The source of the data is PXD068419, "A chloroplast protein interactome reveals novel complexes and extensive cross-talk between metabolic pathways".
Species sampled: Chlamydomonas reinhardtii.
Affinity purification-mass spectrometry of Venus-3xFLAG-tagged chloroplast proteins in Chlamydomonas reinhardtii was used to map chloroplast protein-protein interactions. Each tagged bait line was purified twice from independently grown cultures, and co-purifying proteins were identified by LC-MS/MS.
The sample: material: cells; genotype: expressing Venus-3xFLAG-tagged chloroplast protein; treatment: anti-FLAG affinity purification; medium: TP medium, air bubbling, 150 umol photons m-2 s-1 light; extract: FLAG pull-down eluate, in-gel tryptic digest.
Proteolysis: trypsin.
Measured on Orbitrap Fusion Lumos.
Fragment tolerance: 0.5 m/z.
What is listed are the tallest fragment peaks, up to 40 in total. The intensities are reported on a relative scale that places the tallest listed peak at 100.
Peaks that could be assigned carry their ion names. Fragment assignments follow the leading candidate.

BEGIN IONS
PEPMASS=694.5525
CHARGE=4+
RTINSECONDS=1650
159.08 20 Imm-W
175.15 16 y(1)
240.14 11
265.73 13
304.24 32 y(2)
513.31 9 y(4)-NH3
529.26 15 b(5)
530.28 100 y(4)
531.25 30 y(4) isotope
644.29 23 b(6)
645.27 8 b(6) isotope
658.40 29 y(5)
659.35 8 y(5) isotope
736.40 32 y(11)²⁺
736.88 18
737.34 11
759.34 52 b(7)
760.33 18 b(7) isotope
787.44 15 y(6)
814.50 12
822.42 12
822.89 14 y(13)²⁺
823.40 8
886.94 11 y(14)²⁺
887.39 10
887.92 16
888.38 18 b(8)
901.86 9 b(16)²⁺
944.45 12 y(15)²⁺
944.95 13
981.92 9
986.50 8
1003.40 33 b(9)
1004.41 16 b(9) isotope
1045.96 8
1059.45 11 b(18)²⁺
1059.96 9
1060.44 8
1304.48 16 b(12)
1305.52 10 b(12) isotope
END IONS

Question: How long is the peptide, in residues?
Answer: 23 amino acid residues.

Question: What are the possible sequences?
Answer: GAREDDDEDEGDVRGWWEKPEER, confident, 99%